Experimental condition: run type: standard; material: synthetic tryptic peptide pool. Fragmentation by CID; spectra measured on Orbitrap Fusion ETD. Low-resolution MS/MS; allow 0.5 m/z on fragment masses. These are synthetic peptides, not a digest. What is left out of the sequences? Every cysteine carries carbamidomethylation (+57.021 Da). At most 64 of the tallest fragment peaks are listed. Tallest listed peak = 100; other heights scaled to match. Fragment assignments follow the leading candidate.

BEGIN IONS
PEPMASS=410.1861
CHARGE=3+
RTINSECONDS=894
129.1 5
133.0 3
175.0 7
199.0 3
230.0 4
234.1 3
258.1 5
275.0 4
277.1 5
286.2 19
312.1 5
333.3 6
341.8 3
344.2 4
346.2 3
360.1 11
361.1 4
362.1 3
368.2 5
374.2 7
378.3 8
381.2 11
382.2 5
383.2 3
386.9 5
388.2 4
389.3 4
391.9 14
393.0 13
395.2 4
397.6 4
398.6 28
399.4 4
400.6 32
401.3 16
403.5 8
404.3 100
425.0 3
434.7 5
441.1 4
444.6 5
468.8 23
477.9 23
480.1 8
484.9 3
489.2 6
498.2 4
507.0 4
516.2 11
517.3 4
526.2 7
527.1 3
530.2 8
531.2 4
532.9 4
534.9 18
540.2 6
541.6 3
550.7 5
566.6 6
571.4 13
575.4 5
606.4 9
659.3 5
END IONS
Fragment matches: y2 at 234.1; y3 at 381.2; y4 at 480.1; y8++ at 477.9; y9++ at 534.9; b2 at 275.0; y8-H2O++ at 468.8
Candidate: CNECGKVFSK (99%)
Precursor mass error: -0.9 ppm
Share of listed intensity explained: 16%
Backbone bonds with an ion: 5 of 9
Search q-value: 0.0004